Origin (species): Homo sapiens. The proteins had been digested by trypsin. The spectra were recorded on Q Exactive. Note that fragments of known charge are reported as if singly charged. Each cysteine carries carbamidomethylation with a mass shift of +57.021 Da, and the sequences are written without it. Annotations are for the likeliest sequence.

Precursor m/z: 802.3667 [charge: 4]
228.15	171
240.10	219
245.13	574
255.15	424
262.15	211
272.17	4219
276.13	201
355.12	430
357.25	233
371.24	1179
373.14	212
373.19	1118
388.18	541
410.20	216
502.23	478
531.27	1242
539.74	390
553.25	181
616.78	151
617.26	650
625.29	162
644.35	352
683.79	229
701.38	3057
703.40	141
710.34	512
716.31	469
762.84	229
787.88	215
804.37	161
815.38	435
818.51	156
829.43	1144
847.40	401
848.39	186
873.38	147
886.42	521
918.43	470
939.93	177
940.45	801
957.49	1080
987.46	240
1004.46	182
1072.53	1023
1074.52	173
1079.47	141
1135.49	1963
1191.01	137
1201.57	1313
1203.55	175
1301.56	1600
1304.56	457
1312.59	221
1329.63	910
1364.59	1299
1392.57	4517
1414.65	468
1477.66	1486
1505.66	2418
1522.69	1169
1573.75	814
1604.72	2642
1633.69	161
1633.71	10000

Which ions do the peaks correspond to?
ion	m/z
y2 +PR	272.17
y3 +V	371.24
y4 +C	531.27
y5 +L	644.35
y6 +G	701.38
y7 +Q	829.43
y8 +Q	957.49
y9 +D	1072.53
y10 +E	1201.57
y11 +Q	1329.63
y13 +PF	1573.75
y25 3+	940.45
b2 +AR	228.15
b3 +C	388.18
b7	710.34
b8 +H	847.40
b9 +A	918.43
b10 2+ +C	539.74
b11 +G	1135.49
b12 2+ +P	616.78
b13 +C	1392.57
b14 +L	1505.66
b15 +Q	1633.71
y2-NH3	255.15
y11-NH3	1312.59
a14	1477.66
int PF	245.13
int FQ	276.13
int QPF	373.19
int PFQE	502.23

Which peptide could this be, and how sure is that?
ARCPPGAHACGPCLQPFQEDQQGLCVPR - almost certain, 99%